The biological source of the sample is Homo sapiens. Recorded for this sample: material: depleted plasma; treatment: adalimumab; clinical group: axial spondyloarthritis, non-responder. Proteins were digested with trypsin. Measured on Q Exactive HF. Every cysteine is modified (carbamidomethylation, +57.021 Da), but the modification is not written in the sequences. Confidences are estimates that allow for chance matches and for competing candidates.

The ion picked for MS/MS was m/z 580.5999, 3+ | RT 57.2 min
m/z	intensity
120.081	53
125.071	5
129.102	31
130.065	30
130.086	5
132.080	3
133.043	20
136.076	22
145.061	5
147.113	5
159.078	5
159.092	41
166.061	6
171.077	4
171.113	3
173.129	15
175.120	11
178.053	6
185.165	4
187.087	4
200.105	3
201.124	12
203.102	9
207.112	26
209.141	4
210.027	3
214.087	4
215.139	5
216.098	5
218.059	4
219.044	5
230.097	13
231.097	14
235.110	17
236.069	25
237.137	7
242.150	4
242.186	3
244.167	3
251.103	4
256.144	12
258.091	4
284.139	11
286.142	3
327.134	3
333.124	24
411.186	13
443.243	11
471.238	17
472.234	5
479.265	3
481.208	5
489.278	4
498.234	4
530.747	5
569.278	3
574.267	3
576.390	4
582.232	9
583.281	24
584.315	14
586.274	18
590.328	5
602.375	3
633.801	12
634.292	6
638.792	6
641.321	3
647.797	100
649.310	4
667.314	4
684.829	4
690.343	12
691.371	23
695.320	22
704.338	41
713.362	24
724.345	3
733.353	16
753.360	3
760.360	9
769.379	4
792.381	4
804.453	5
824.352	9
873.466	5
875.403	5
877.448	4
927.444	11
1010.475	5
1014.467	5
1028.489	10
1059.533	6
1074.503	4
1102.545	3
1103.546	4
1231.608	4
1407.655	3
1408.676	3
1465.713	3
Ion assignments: 236.069 y2, 333.124 y3, 753.360 y13^2+, 235.110 b2, 471.238 b4, 584.315 b5, 713.362 b6, 1028.489 b9, 583.281 b10^2+, 647.797 b11^2+, 1407.655 b12, 704.338 b12^2+, 218.059 y2-18, 1010.475 b9-18, 574.267 b10-18^2+, 638.792 b11-18^2+, 207.112 a2, 443.243 a4, 479.265 VHLE internal, 582.232 PMSHE internal, 695.320 PMSHEL internal, 120.081 immonium F, 133.043 immonium C(cam)
Top hit: SFVHLEPMSHELPCG
Assignment confidence: 0.99
Other contenders: none in contention
Modifications: only the fixed ones | Formula: C76H114N20O23S2 | Monoisotopic mass: 1738.7807 Da | Cleavages seen: 9 of 14 | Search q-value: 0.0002 | From protein: Alpha-2-macroglobulin (A2M, P01023) | Precursor neutral mass: 1738.778 Da | Peptide ends: one end was not made by the enzyme